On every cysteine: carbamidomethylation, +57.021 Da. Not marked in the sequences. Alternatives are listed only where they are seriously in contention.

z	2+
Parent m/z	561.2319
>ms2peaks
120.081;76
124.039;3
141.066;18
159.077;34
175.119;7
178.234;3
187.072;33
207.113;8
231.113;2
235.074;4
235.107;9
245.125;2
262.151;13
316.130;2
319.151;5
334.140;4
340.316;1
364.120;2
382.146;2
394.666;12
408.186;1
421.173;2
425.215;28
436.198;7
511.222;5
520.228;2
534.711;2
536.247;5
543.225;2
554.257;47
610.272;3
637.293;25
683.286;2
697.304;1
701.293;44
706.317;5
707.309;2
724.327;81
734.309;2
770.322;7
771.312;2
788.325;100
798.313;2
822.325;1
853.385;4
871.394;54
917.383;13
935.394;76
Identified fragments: 175.119: y_1+, 262.151: y_2+, 425.215: y_3+, 554.257: y_4+, 701.293: y_5+, 788.325: y_6+, 394.666: y_6++, 935.394: y_7+, 187.072: b_2+, 334.140: b_3+, 421.173: b_4+, 245.125: y_2-NH3+, 408.186: y_3-NH3+, 536.247: y_4-H2O+, 637.293: y_5-CH4SO+, 683.286: y_5-H2O+, 724.327: y_6-CH4SO+, 770.322: y_6-H2O+, 871.394: y_7-CH4SO+, 917.383: y_7-H2O+, 316.130: b_3-H2O+, 159.077: a_2+, 207.113: int. FS-CO, 235.074: int. SM[+15.9949], 235.107: int. FS, 364.120: int. SM[+15.9949]E, 382.146: int. FSM[+15.9949], 120.081: imm(F)
First choice: GEFSM[+15.9949]EYSR
Reliability: 0.99
Modifications: oxidation on M5 | Monoisotopic mass: 1120.4495 Da | Error: -0.2 ppm | Cleavages seen: 7 of 8 | Observed mass: 1120.449 Da

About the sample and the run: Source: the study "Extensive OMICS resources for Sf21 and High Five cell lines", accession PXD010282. The study covers Spodoptera frugiperda and Trichoplusia ni. Peptides were generated by digestion with trypsin. Charge deconvolution was applied to those fragments whose charge was readable.